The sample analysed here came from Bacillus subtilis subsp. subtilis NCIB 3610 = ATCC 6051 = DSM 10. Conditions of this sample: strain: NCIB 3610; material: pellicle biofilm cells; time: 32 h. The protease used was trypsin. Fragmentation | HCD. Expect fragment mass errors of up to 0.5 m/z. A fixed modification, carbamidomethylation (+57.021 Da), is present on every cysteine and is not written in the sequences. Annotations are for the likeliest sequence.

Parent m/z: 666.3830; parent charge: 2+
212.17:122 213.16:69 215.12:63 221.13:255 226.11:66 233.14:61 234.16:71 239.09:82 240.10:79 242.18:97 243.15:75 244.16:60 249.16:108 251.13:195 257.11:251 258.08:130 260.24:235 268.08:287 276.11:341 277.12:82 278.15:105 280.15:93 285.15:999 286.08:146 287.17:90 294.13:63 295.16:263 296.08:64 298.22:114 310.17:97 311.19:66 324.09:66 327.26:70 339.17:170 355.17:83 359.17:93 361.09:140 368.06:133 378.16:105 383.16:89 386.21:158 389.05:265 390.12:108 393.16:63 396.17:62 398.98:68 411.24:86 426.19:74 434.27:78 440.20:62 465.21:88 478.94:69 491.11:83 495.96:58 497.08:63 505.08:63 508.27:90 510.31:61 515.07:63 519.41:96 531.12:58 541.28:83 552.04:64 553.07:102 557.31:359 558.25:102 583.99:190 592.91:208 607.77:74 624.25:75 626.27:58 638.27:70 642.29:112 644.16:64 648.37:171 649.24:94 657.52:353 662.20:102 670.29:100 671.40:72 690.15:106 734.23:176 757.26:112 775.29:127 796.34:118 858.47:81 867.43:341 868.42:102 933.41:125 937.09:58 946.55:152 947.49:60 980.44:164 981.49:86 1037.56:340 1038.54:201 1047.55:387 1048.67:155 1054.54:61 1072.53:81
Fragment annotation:
295.16,y2
465.21,y4
242.18,b2
355.17,b3
426.19,b4
541.28,b5
642.29,b6
796.34,b8
867.43,b9
980.44,b10
1037.56,b11
1072.53,y11-H2O
624.25,b6-H2O
327.26,a3
657.52,precursor-H2O++
868.42,b9 isotope
981.49,b10 isotope
1038.54,b11 isotope
Peptide matches:
#1 KIIADTPGAIGYL (confident, 99%)
Mods: none
Chemical formula: C62H102N14O18
Theoretical neutral mass: 1330.7497 Da
Protein match: Phosphate-binding protein PstS (pstS, P46338)
Protein positions: 201-213
Residues whose order the peaks leave open: K1-I2, P7-G8, Y12-L13